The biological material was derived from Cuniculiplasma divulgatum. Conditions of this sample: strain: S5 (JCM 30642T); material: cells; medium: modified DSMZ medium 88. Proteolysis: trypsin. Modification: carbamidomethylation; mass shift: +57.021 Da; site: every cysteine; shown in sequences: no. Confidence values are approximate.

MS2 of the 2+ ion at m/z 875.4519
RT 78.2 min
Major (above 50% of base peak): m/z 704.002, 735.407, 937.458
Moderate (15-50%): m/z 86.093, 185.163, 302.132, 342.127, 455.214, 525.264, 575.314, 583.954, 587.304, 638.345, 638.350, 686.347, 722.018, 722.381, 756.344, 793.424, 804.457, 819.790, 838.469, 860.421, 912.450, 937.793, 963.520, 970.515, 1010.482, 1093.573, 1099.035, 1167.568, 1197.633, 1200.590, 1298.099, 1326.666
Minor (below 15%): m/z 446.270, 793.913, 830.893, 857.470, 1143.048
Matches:
1. ADTLGSLEAVAFELGTR	90%
Chemical formula: C76H124N20O27 | Precursor mass error: -3.0 ppm | Share of listed intensity explained: 11% | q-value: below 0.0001 | Residues whose order the peaks leave open: A1-E8, A9-V10, L14-R17
Ions assigned:
y(4)	446.270
y(5)	575.314
y(6)	722.381
y(7)	793.424
y(9)	963.520